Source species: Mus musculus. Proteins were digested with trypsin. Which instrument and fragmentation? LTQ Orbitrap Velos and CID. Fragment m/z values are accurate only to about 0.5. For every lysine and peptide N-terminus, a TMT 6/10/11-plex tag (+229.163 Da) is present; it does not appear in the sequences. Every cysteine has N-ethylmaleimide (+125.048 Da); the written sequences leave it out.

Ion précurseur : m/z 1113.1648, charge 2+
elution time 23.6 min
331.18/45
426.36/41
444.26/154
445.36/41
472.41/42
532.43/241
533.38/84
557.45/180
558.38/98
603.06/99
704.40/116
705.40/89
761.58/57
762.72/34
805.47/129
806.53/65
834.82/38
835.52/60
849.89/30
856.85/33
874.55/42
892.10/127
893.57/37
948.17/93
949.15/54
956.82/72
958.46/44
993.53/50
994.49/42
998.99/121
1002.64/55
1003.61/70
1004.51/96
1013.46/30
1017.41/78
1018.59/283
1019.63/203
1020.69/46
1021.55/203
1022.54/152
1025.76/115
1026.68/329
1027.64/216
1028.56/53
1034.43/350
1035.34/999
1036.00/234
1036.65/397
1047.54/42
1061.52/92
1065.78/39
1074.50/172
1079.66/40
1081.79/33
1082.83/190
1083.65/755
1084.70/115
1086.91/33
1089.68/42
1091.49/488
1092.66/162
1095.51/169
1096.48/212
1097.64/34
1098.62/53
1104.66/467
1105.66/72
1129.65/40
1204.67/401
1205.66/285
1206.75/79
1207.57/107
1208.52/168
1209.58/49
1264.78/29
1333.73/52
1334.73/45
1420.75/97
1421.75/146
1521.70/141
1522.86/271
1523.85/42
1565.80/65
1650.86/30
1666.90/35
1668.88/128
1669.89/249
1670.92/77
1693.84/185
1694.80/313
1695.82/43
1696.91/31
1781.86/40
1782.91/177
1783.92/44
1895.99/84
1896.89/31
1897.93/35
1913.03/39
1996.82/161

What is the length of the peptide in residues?
The peptide is 13 residues long.

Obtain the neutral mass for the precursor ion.
Result 2224.315 Da; calc: (m/z − 1.00728) × 2.

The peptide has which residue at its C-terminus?
Arginine (R)

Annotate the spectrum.
y6: 1204.67
y6 isotope: 1205.66
y4: 1018.59
y2: 532.43
y4 isotope: 1019.63
b7: 1021.55
b11: 1693.84
b3: 557.45
b2: 444.26
b7 isotope: 1022.54
y9: 1521.70
b5: 805.47
y10: 1668.88
b4: 704.40
b9: 1207.57
y6(2+): 603.06
y8: 1420.75
y12(2+): 948.17
y2 isotope: 533.38
b7-18: 1003.61
b5 isotope: 806.53
y9(2+): 761.58
y7: 1333.73
a7: 993.53
y7 isotope: 1334.73
b1: 331.18
b6-18: 874.55
b2-18: 426.36
b2 isotope: 445.36
y5-18: 1129.65
y11: 1781.86
y10-18: 1650.86

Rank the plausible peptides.
TLLFTSEGEKEKR (confidence 99%)

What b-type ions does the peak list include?
b1, b2, b3, b4, b5, b7, b9 and b11.

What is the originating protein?
Carbonic anhydrase 5B, mitochondrial (Ca5b, Q9QZA0), residues 264 to 276.